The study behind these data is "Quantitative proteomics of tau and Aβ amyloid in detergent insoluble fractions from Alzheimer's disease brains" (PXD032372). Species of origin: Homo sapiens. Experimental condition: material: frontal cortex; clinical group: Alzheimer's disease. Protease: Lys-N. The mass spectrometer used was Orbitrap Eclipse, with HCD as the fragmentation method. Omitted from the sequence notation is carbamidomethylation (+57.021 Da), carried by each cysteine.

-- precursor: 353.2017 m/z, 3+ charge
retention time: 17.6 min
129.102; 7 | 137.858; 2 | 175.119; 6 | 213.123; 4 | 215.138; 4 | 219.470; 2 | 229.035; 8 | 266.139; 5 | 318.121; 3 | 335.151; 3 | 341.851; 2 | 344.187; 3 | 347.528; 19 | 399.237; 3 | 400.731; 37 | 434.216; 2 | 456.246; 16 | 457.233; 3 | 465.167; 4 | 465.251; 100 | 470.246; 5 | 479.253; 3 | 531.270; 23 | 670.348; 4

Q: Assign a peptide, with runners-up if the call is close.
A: KEIRPVCR (confident)

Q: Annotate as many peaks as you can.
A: 175.119 (y1) | 266.139 (y4 2+) | 318.121 (y2-NH3) | 335.151 (y2) | 344.187 (y5 2+) | 347.528 (prec-NH3 3+) | 399.237 (internal EIR) | 400.731 (y6 2+) | 434.216 (y3) | 456.246 (y7-H2O 2+) | 465.251 (y7 2+) | 531.270 (y4) | 670.348 (y5-NH3)